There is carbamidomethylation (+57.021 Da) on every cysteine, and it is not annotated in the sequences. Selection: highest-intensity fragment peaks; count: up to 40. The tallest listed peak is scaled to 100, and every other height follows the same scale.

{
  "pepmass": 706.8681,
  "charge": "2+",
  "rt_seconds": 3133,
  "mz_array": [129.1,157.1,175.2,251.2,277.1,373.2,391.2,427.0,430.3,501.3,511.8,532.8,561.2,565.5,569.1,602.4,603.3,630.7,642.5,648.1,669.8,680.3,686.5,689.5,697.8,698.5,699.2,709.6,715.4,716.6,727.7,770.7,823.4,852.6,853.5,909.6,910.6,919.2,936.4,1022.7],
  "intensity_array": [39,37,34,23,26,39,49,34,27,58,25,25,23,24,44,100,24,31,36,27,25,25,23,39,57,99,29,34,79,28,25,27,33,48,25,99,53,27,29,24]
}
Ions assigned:
m/z 175.2: y1 +R
m/z 430.3: y4 +PTG
m/z 501.3: y5 +A
m/z 602.4: y6 +T
m/z 715.4: y7 +L
m/z 852.6: y8 +H
m/z 427.0: y8(2+)
m/z 909.6: y9 +G
m/z 1022.7: y10 +L
m/z 511.8: y10(2+)
m/z 569.1: y11(2+) +N
m/z 642.5: y12(2+) +F
m/z 277.1: b2 +EF
m/z 391.2: b3 +N
m/z 561.2: b5 +LG
m/z 157.1: y1-H2O
m/z 373.2: b3-H2O
m/z 680.3: b6-H2O
m/z 697.8: precursor-H2O(2+)
m/z 603.3: y6 iso1
m/z 716.6: y7 iso1
m/z 853.5: y8 iso1
m/z 910.6: y9 iso1
Proposed sequence: EFNLGHLTAPTGR
Certainty: 0.99
Precursor mass error: +0.6 ppm
Explained intensity: 64%
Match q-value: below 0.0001
Protein match: NUP210 Ig-like domain-containing protein (TGME49_297745, S8GJZ6)
Position in protein: 2246-2258
Protein's organism: Toxoplasma gondii
Precursor neutral mass: 1411.722 Da
Order taken from the database: P10-G12

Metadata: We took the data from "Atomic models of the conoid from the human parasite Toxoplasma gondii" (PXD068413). Taxon: Toxoplasma gondii. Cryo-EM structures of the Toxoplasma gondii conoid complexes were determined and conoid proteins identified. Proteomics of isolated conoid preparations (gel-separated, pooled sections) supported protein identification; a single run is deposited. Digestion was done with trypsin. Spectrometer: Orbitrap Eclipse. The fragment scans are low resolution (about ±0.5 m/z).